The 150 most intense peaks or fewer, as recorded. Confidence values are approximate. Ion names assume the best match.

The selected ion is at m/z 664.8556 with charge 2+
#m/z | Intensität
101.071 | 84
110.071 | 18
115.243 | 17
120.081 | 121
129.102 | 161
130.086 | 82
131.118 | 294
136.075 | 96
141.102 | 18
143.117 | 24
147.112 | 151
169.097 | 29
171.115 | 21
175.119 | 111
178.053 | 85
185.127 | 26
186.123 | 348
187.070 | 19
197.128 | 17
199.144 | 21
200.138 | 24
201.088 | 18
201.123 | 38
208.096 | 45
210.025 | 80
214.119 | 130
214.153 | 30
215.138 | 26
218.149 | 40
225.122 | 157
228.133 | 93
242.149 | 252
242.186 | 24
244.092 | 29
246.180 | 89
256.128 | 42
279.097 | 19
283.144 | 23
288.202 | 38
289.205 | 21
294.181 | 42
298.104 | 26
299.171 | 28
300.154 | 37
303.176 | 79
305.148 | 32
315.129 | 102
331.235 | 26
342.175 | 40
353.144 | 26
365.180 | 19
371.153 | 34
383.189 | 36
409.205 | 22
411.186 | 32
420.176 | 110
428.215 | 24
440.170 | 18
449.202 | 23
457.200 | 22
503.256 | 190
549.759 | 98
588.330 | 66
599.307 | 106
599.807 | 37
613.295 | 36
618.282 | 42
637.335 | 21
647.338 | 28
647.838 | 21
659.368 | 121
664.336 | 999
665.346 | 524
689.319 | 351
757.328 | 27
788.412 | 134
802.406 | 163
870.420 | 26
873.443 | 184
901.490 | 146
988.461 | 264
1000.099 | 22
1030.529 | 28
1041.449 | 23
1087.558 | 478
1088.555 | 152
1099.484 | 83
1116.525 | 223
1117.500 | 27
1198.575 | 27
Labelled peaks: 147.112 -> y1 | 218.149 -> y2 | 331.235 -> y3 | 588.330 -> y5 | 659.368 -> y6 | 788.412 -> y7 | 901.490 -> y8 | 1030.529 -> y9 | 1087.558 -> y10 | 242.149 -> b2 | 299.171 -> b3 | 428.215 -> b4 | 870.420 -> b8 | 129.102 -> y1-H2O | 130.086 -> y1-NH3 | 200.138 -> y2-H2O | 201.123 -> y2-NH3 | 1198.575 -> y11-NH3 | 599.307 -> y11-H2O^2+ | 225.122 -> b2-NH3 | 411.186 -> b4-NH3 | 214.153 -> a2 | 300.154 -> GEL internal | 315.129 -> QGE internal | 101.071 -> immonium Q | 599.807 -> y11-H2O^2+ M+1 | 1088.555 -> y10 M+1
Likeliest peptide: LQGELEAEQLAK (99%)
Calculated mass: 1327.6983 Da
Mass error: -1.3 ppm
Share of listed intensity explained: 31%
Cleavages seen: 10 of 11
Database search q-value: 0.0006
Protein match: Myosin-2 heavy chain (mhcA, P08799)
Stretches of unproven order: L1-Q2

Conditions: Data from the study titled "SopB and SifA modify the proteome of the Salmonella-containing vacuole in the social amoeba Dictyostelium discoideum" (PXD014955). The study's record names Dictyostelium discoideum and Salmonella enterica subsp. enterica serovar Typhimurium str. 14028S. Sample details: fraction: gel slice 1. Cleaved with trypsin. Fragmentation: HCD; instrument: Q Exactive.